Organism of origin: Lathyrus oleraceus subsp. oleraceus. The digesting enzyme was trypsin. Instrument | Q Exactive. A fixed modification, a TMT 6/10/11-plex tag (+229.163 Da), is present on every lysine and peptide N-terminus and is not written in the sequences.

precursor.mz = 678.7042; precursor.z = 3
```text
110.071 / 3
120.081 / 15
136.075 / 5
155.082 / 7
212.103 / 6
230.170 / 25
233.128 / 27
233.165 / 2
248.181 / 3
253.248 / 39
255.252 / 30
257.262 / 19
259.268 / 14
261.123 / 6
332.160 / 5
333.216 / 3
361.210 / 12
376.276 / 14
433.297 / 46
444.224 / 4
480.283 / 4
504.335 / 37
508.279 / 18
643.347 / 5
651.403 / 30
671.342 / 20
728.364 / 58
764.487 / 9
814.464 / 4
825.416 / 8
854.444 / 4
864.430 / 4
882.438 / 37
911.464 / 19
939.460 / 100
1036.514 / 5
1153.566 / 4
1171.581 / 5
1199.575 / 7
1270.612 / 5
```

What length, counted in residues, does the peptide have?
15 residues in total.

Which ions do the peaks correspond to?
120.081 imm F, 136.075 imm Y, 155.082 int. GP, 212.103 int. GPG, 230.170 tag ion, 233.128 int. PY-CO, 261.123 int. PY, 332.160 int. PYA, 333.216 a(1), 361.210 b(1), 376.276 y(1), 433.297 y(2), 480.283 a(2), 504.335 y(3), 508.279 b(2), 643.347 a(3), 651.403 y(4), 671.342 b(3), 728.364 b(4), 764.487 y(5), 825.416 b(5), 854.444 a(6), 864.430 b(6)-H2O, 882.438 b(6), 911.464 a(7), 939.460 b(7), 1036.514 b(8), 1171.581 a(9), 1199.575 b(9), 1270.612 b(10)

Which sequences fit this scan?
MFYGPGGPYALFAGK - 0.99

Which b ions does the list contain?
b1, b2, b3, b4, b5, b6, b7, b8, b9 and b10.